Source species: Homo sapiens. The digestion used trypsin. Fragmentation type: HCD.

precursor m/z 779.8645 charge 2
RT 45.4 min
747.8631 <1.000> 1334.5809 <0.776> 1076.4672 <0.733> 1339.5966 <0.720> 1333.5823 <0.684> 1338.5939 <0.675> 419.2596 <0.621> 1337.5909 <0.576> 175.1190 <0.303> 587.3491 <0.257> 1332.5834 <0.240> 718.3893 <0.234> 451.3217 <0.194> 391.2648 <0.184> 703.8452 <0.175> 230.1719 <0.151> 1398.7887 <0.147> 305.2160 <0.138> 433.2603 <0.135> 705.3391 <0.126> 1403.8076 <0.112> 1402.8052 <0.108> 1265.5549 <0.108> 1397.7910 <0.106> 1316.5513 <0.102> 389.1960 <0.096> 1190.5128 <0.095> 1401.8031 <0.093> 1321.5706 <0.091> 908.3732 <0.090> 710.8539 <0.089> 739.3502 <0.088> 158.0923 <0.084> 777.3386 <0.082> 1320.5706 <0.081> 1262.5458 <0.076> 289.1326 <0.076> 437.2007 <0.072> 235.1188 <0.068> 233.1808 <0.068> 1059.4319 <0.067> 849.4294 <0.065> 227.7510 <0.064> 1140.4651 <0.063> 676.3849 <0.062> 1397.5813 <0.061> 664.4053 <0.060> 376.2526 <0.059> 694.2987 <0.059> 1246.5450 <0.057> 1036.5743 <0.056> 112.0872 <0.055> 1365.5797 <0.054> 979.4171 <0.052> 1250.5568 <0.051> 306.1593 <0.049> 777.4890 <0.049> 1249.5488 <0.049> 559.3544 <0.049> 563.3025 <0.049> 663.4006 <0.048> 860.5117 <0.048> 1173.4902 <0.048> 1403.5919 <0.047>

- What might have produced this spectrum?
  * [TMTpro]-NPAMM[Oxidation]QEMMR	0.95

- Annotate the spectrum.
  747.8631 precursor-CH4SO++; 1076.4672 y_9-CH4SO; 419.2596 b_1; 175.1190 y_1; 587.3491 b_3; 718.3893 b_4; 391.2648 a_1; 305.2160 tag ion; 908.3732 y_7-CH4SO; 158.0923 y_1-NH3; 777.3386 y_6-CH4SO; 289.1326 y_2-NH3; 437.2007 y_3; 1140.4651 y_9; 694.2987 y_5; 112.0872 imm(R-NH3); 979.4171 y_8-CH4SO; 306.1593 y_2; 559.3544 a_3

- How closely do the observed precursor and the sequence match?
  Using the theoretical m/z of 779.8621, one obtains an error of +3.1 ppm.